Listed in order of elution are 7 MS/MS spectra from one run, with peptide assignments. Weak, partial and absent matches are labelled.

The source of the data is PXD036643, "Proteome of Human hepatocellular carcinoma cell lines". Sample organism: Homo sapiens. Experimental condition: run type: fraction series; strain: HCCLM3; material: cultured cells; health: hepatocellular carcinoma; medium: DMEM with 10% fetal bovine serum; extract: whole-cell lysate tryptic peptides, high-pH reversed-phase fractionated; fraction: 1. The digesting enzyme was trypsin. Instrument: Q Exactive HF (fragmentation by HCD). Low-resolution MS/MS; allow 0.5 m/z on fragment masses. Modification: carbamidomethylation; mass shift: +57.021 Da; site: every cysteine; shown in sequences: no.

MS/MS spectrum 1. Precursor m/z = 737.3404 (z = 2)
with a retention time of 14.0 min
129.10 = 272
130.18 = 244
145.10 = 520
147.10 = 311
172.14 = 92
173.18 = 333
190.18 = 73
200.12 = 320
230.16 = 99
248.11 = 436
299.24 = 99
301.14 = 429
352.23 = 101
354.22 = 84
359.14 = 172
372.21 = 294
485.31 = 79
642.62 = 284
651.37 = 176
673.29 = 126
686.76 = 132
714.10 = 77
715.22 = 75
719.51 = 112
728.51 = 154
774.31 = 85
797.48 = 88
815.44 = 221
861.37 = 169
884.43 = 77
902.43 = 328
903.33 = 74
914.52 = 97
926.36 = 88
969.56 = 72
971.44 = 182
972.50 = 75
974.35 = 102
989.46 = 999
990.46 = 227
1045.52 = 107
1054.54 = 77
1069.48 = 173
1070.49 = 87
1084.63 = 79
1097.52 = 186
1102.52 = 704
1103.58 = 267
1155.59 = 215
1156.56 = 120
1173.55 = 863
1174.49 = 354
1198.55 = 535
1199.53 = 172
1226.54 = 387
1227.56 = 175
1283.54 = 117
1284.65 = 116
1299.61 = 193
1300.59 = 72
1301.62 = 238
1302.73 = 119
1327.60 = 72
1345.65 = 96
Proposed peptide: unknown

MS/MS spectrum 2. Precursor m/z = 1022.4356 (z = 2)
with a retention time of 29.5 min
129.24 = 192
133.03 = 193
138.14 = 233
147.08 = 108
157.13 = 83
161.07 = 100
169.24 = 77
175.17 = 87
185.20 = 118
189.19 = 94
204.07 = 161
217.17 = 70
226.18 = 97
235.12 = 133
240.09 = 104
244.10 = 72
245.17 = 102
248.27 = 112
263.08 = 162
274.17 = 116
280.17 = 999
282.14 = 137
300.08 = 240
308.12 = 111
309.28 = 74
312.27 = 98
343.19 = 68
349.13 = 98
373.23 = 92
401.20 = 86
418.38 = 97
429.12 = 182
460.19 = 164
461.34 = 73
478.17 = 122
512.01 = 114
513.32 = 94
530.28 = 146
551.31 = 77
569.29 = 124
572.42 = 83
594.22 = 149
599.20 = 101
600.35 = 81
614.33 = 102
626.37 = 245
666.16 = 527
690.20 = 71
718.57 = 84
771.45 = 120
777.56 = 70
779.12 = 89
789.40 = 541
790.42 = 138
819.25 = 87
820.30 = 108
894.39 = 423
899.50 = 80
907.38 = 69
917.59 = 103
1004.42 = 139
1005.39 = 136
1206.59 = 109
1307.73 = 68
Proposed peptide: CFPSDETCEKPVDETTK at M+1
Estimated probability: 0.99
Monoisotopic mass: 2041.8609 Da; Species: Homo sapiens
Annotated peaks:
| m/z | ion |
|---|---|
| 129.24 | y_1-H2O |
| 133.03 | a_1 |
| 147.08 | y_1 |
| 248.27 | y_2 |
| 280.17 | a_2 |
| 308.12 | b_2 |
| 349.13 | y_3 |
| 460.19 | y_4-H2O |
| 478.17 | y_4 |
| 771.45 | y_7-H2O |
| 789.40 | y_7 |
| 790.42 | y_7 isotope |
| 819.25 | b_7-H2O |
| 899.50 | y_8-H2O |
| 917.59 | y_8 |
| 1206.59 | y_10 |
| 1307.73 | y_11 |

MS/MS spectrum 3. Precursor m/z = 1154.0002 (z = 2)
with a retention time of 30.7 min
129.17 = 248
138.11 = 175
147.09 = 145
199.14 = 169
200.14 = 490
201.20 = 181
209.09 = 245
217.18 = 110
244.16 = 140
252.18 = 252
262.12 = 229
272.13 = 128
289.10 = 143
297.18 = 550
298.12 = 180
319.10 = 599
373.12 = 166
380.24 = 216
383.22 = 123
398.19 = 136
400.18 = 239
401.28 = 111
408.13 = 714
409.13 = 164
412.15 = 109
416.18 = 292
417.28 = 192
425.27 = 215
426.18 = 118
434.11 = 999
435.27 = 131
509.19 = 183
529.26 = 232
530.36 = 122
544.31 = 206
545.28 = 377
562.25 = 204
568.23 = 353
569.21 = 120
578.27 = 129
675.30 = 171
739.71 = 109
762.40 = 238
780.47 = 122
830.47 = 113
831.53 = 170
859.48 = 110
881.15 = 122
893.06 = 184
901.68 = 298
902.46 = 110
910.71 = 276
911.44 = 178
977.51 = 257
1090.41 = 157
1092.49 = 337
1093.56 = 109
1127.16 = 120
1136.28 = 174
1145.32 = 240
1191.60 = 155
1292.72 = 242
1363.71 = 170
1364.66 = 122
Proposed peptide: EPAQCTEQATVDTNSLQN(deam)GDK
Estimated probability: 0.99
Monoisotopic mass: 2305.9968 Da; Species: Homo sapiens
Annotated peaks:
| m/z | ion |
|---|---|
| 129.17 | y_1-H2O |
| 147.09 | y_1 |
| 199.14 | a_2 |
| 209.09 | b_2-H2O |
| 244.16 | y_2-H2O |
| 262.12 | y_2 |
| 298.12 | b_3 |
| 319.10 | y_3 |
| 398.19 | a_4 |
| 408.13 | b_4-H2O |
| 416.18 | y_4-H2O |
| 426.18 | b_4 |
| 434.11 | y_4 |
| 435.27 | y_4 isotope |
| 545.28 | y_5-NH3 |
| 562.25 | y_5 |
| 568.23 | b_5-H2O |
| 675.30 | y_6 |
| 762.40 | y_7 |
| 977.51 | y_9 |
| 1092.49 | y_10 |
| 1093.56 | y_10 isotope |
| 1191.60 | y_11 |
| 1292.72 | y_12 |
| 1363.71 | y_13 |
| 1364.66 | y_13 isotope |

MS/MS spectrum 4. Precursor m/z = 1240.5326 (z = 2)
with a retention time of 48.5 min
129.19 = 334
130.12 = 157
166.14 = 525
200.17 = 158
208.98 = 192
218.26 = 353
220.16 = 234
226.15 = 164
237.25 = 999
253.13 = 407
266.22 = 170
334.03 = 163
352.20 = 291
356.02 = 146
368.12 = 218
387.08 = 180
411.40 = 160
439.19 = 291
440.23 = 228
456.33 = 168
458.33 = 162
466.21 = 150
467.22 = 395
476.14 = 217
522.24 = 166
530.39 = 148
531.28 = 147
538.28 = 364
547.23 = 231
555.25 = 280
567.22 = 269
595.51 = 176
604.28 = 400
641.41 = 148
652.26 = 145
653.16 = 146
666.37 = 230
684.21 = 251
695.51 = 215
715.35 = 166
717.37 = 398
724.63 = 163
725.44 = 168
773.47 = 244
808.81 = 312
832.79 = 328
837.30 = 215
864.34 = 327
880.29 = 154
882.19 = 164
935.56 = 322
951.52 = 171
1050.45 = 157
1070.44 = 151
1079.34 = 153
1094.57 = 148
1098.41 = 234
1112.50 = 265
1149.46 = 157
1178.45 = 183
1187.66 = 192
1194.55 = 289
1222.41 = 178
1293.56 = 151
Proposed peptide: VHN(deam)DAQSFDYDHDAFLGAEEAK
Estimated probability: 0.98
Monoisotopic mass: 2479.0564 Da; Species: Homo sapiens
Annotated peaks:
| m/z | ion |
|---|---|
| 129.19 | y_1-H2O |
| 200.17 | y_2-H2O |
| 218.26 | y_2 |
| 237.25 | b_2 |
| 352.20 | b_3 |
| 439.19 | a_4 |
| 467.22 | b_4 |
| 476.14 | y_4 |
| 538.28 | b_5 |
| 547.23 | y_5 |
| 604.28 | y_6 |
| 666.37 | b_6 |
| 717.37 | y_7 |
| 725.44 | a_7 |
| 773.47 | b_13++ |
| 808.81 | b_14++ |
| 864.34 | y_8 or y_15++ |
| 935.56 | y_9 |
| 1050.45 | y_10 |
| 1178.45 | b_10 |
| 1187.66 | y_11 |
| 1293.56 | b_11 |

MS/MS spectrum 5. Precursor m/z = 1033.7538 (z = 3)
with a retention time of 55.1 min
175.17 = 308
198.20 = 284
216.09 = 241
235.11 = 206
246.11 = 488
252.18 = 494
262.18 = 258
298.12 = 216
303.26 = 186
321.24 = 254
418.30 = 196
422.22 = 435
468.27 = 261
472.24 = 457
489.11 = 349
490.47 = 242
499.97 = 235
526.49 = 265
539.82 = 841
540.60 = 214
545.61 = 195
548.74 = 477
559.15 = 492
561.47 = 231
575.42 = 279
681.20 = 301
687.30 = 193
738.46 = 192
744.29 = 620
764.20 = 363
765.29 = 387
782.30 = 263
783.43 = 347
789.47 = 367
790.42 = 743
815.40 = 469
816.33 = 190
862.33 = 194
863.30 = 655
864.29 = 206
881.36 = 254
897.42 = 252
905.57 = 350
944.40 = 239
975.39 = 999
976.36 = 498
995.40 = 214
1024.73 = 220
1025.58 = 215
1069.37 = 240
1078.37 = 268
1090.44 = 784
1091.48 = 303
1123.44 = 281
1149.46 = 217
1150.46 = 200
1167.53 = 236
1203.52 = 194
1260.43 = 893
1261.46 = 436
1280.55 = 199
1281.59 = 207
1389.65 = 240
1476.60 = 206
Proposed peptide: HNS(ph)FDTVNTALVEDSEGLDCAGQHCSR
Estimated probability: 0.98
Monoisotopic mass: 3098.2495 Da; Species: Homo sapiens
Annotated peaks:
| m/z | ion |
|---|---|
| 175.17 | y_1 |
| 252.18 | b_2 |
| 262.18 | y_2 |
| 422.22 | y_3 |
| 468.27 | b_4-H3PO4 |
| 499.97 | b_9-H3PO4++ |
| 548.74 | b_9++ |
| 559.15 | y_4 |
| 681.20 | b_5 |
| 687.30 | y_5 |
| 744.29 | y_6 |
| 782.30 | b_6 |
| 783.43 | b_7-H3PO4 |
| 815.40 | y_7 |
| 816.33 | y_7 isotope |
| 863.30 | b_7-H2O |
| 881.36 | b_7 |
| 897.42 | b_8-H3PO4 |
| 975.39 | y_8 |
| 976.36 | y_8 isotope |
| 995.40 | b_8 |
| 1078.37 | b_9-H2O |
| 1090.44 | y_9 |
| 1091.48 | y_9 isotope |
| 1149.46 | b_10-H2O |
| 1167.53 | b_10 |
| 1203.52 | y_10 |
| 1260.43 | y_11 |
| 1261.46 | y_11 isotope |
| 1280.55 | b_11 |
| 1281.59 | b_12-H3PO4 |
| 1389.65 | y_12 |
| 1476.60 | y_13 |

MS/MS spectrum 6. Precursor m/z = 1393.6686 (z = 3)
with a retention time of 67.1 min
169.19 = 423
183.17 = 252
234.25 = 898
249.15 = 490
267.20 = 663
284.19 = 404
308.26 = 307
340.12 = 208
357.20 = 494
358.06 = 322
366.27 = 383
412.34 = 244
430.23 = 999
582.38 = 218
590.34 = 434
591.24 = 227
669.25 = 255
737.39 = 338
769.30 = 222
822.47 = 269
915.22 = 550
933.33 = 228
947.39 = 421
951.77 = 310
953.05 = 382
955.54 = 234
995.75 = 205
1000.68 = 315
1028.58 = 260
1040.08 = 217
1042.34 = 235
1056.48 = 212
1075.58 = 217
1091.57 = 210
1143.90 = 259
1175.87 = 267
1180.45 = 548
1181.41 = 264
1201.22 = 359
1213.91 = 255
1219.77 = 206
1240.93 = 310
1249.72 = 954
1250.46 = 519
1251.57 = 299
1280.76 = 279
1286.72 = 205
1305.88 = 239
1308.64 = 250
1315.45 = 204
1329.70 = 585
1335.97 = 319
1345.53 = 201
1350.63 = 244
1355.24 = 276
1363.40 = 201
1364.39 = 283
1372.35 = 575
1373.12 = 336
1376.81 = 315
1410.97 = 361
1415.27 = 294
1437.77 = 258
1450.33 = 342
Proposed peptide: EHVIDAFRPDVTSSSFQRPVNDMNIASGCPLFCPVSK at M+1
Estimated probability: 0.90
Monoisotopic mass: 4176.9820 Da; Species: Homo sapiens
Annotated peaks:
| m/z | ion |
|---|---|
| 234.25 | y_2 |
| 249.15 | b_2-H2O |
| 267.20 | b_2 |
| 366.27 | b_3 |
| 412.34 | y_4-H2O |
| 430.23 | y_4 |
| 590.34 | y_5 |
| 737.39 | y_6 |
| 915.22 | b_24+++ |
| 947.39 | y_8 |
| 953.05 | b_25+++ |
| 955.54 | y_17++ |
| 1180.45 | b_10 |
| 1181.41 | b_10 isotope |
| 1249.72 | b_22++ |
| 1250.46 | b_33+++ |
| 1315.45 | b_23++ |
| 1350.63 | y_36+++ |
| 1363.40 | b_24-H2O++ |
| 1372.35 | b_24++ |
| 1450.33 | y_26++ |

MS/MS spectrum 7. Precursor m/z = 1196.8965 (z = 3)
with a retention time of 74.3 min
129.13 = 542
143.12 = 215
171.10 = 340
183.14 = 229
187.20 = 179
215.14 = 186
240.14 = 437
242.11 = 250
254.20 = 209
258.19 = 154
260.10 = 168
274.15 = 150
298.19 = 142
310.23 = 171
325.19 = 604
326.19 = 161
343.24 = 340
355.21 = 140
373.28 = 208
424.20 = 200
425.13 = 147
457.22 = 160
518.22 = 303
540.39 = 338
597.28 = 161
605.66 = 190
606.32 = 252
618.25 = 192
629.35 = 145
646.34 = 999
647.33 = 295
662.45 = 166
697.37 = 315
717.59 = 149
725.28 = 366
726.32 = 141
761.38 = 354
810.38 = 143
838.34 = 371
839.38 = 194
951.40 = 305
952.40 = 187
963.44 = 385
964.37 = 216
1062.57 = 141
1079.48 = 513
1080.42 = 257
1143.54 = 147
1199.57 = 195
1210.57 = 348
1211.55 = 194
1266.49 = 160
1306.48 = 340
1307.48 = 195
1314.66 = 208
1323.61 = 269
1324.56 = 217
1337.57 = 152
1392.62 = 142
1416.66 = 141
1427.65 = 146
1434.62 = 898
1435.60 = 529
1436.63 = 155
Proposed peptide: DVMQNHLLQMLCLVAMEKPASTN(deam)SDDVRDEK
Estimated probability: 0.85
Monoisotopic mass: 3587.6728 Da; Species: Homo sapiens
Annotated peaks:
| m/z | ion |
|---|---|
| 129.13 | y_1-H2O |
| 215.14 | b_2 |
| 258.19 | y_2-H2O |
| 274.15 | y_4++ |
| 457.22 | b_4-NH3 |
| 540.39 | b_9++ |
| 629.35 | y_5-NH3 |
| 646.34 | y_5 |
| 647.33 | y_5 isotope |
| 662.45 | b_11++ |
| 725.28 | b_6 |
| 726.32 | b_6 isotope |
| 761.38 | y_6 |
| 810.38 | a_7 |
| 838.34 | b_7 |
| 839.38 | b_7 isotope |
| 951.40 | b_8 |
| 952.40 | b_8 isotope |
| 963.44 | y_8 |
| 964.37 | y_8 isotope |
| 1062.57 | b_9-NH3 |
| 1079.48 | b_9 |
| 1080.42 | b_9 isotope |
| 1210.57 | b_10 |
| 1211.55 | b_10 isotope |
| 1266.49 | y_11 |
| 1323.61 | b_11 |
| 1324.56 | b_11 isotope |
| 1337.57 | y_12 |
| 1416.66 | y_13-H2O |
| 1434.62 | y_13 |
| 1435.60 | y_13 isotope |